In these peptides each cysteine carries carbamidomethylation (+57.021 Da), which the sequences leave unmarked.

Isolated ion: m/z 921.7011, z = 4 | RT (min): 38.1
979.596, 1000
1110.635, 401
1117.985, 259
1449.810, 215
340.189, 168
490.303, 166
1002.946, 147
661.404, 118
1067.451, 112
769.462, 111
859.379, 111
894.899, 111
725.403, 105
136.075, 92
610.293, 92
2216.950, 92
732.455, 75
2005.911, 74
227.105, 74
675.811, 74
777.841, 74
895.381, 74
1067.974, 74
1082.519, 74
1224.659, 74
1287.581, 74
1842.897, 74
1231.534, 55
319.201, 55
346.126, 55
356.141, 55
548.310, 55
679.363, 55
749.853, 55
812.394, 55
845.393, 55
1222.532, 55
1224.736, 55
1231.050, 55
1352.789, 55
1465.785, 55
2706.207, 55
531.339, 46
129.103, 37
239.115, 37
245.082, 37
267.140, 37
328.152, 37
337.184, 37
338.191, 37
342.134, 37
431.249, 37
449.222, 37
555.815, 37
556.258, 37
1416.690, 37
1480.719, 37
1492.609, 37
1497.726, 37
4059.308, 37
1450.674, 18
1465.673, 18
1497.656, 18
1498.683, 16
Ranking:
* KPEEIGAGDQGHMFGYATDETPELMPLTHVLATK - high
Modifications: none
Monoisotopic mass: 3682.7647 Da
Precursor mass error: +2.9 ppm
Matched intensity: 73%
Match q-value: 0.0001
Neutral mass: 3682.775 Da
Order not shown by the fragments: K1-D9, Q10-G11, T18-D19, P22-E23, P26-L27, T28-L31, A32-K34
Fragment assignments: 129.103 -> y(1)-18; 136.075 -> imm Y; 227.105 -> int(PE); 239.115 -> int(TH); 319.201 -> y(3); 328.152 -> int(ETP); 337.184 -> b(3)-18; 340.189 -> int(PEL); 346.126 -> int(TDE); 449.222 -> b(9)^2; 490.303 -> y(9)^2; 555.815 -> y(10)^2; 610.293 -> b(12)^2; 661.404 -> int(PLTHVL); 675.811 -> b(13)^2; 725.403 -> y(13)^2; 769.462 -> y(7); 777.841 -> b(15)^2; 859.379 -> b(16)^2; 894.899 -> b(17)^2; 979.596 -> y(9); 1002.946 -> b(19)^2; 1067.451 -> b(20)^2; 1082.519 -> b(11); 1110.635 -> y(10); 1117.985 -> b(21)^2; 1222.532 -> b(23)-17^2; 1231.050 -> b(23)^2; 1287.581 -> b(24)^2; 1449.810 -> y(13); 1497.656 -> b(14); 2216.950 -> b(21)-18

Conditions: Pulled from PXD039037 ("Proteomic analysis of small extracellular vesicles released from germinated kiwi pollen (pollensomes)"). Sample: Actinidia chinensis. Experimental condition: material: extracellular vesicles from pollen; treatment: germinated pollen; medium: germination medium (10% sucrose, boric acid, calcium nitrate). Proteolytic enzyme: trypsin. Instrument = TripleTOF 6600.